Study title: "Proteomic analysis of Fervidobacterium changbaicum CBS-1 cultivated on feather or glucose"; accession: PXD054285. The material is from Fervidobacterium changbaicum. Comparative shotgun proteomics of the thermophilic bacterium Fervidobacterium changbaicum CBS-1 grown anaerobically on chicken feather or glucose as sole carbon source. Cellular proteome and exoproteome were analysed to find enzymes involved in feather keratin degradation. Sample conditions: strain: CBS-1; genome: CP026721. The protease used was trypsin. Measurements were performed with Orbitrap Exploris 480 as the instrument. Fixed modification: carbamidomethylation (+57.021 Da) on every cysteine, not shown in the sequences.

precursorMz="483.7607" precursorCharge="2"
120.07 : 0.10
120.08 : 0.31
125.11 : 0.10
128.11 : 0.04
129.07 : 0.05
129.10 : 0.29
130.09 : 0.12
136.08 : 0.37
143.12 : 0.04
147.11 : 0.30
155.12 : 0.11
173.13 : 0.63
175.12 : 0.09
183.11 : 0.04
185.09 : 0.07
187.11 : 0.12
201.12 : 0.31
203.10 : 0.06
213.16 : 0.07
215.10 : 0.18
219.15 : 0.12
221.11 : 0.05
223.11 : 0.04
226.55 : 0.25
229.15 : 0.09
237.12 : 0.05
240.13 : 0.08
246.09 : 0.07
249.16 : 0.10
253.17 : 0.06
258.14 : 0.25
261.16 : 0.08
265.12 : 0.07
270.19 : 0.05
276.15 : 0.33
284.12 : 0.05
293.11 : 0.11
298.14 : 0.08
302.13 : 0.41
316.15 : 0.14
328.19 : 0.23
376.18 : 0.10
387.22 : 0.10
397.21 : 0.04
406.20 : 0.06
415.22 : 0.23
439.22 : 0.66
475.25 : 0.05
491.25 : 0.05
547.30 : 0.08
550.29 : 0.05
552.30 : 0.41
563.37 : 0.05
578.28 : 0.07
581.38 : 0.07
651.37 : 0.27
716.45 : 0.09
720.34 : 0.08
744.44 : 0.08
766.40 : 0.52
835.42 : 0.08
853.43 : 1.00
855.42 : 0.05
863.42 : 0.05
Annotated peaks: 147.11 -> y1, 276.15 -> y2, 439.22 -> y3, 552.30 -> y4, 651.37 -> y5, 766.40 -> y6, 853.43 -> y7, 201.12 -> b2, 316.15 -> b3, 415.22 -> b4, 129.10 -> y1-H2O, 130.09 -> y1-NH3, 258.14 -> y2-H2O, 835.42 -> y7-H2O, 183.11 -> b2-H2O, 298.14 -> b3-H2O, 397.21 -> b4-H2O, 173.13 -> a2, 387.22 -> a4, 475.25 -> p-NH3++, 187.11 -> internal DV-CO, 213.16 -> internal VL, 215.10 -> internal DV, 265.12 -> internal YE-CO, 284.12 -> internal SDV-H2O, 293.11 -> internal YE, 302.13 -> internal SDV, 328.19 -> internal DVL, 406.20 -> internal LYE, 491.25 -> internal DVLY, 136.08 -> imm Y
Peptide candidates:
* LSDVLYEK (0.99)
Mods: none | Formula: C44H71N9O15 | Monoisotopic mass: 965.5070 Da | Backbone bonds with an ion: 7 of 7 | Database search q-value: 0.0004 | Neutral mass: 965.507 Da | Order taken from the database: none